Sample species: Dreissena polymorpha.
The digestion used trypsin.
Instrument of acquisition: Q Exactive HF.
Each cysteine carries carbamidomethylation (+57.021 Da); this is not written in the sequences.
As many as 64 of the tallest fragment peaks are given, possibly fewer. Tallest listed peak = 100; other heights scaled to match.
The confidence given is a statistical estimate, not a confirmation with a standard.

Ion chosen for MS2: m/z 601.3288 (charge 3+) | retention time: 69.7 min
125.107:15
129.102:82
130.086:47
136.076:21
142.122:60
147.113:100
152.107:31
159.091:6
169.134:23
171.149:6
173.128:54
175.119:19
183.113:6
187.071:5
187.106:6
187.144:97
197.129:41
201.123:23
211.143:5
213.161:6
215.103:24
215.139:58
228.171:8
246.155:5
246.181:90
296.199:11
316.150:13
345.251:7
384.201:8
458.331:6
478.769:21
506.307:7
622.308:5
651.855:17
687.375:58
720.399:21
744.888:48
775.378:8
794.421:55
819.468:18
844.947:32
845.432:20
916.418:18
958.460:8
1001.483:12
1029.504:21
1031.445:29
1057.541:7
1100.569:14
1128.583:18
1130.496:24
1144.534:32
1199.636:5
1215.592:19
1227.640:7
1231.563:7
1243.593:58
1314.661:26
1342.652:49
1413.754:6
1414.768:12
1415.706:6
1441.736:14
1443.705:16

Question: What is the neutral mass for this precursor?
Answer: 1800.965 Da, which is the difference m/z − 1.00728 multiplied by 3.

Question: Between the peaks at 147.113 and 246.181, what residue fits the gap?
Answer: That is a gap of 99.068, so it matches valine (V) (residue mass 99.068).

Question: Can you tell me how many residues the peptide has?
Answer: Its length is 16 residues.

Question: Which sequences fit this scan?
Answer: LTVDAGEFRPEELVVK
How sure: very high, 99%
Alternative assignments: none found

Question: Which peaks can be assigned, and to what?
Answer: y1-H2O at 129.102; y1-NH3 at 130.086; y1 at 147.113; y3(2+) at 173.128; TV-H2O internal at 183.113; DA internal at 187.071; VD-CO internal at 187.106; a2 at 187.144; b2-H2O at 197.129; TV internal at 201.123; LV internal at 213.161; VD internal at 215.103; b2 at 215.139; y2-H2O at 228.171; y2 at 246.181; b3-H2O at 296.199; TVD internal at 316.150; y3 at 345.251; y4 at 458.331; y11(2+) at 651.855; y12(2+) at 687.375; y13(2+) at 744.888; y14(2+) at 794.421; y15(2+) at 844.947; b11 at 1215.592

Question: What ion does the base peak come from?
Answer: m/z 147.113 is labelled y1, which refers to the last residue (K), charge 1+.